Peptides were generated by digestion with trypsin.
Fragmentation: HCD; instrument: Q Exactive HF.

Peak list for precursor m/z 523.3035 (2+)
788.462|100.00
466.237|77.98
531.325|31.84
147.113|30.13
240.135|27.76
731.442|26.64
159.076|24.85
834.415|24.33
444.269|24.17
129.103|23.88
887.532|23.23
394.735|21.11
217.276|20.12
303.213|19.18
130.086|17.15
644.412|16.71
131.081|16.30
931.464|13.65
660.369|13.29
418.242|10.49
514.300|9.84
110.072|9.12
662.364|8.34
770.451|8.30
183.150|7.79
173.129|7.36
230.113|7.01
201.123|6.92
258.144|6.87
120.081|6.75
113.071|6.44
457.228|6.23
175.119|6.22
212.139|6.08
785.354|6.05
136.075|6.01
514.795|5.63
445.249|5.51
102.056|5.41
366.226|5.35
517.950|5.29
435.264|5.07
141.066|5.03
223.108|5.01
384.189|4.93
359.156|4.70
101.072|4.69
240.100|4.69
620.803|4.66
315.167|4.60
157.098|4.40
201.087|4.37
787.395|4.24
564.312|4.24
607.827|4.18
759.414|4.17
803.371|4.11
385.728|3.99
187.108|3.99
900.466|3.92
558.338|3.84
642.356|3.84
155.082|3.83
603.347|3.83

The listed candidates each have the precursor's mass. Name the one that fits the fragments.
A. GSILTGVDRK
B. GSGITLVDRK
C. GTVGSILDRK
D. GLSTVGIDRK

C, which is GTVGSILDRK.

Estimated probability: 0.99
Interpreted peaks: 147.113 -> y1; 303.213 -> y2; 418.242 -> y3; 531.325 -> y4; 644.412 -> y5; 731.442 -> y6; 366.226 -> y6^2; 788.462 -> y7; 394.735 -> y7^2; 887.532 -> y8; 444.269 -> y8^2; 159.076 -> b2; 258.144 -> b3; 315.167 -> b4; 129.103 -> y1-H2O; 130.086 -> y1-NH3; 770.451 -> y7-H2O; 385.728 -> y7-H2O^2; 435.264 -> y8-H2O^2; 141.066 -> b2-H2O; 240.135 -> b3-H2O; 384.189 -> b5-H2O; 131.081 -> a2; 514.300 -> precursor-H2O^2; 514.795 -> precursor-NH3^2; 157.098 -> VG internal; 173.129 -> TV-CO internal; 201.123 -> TV internal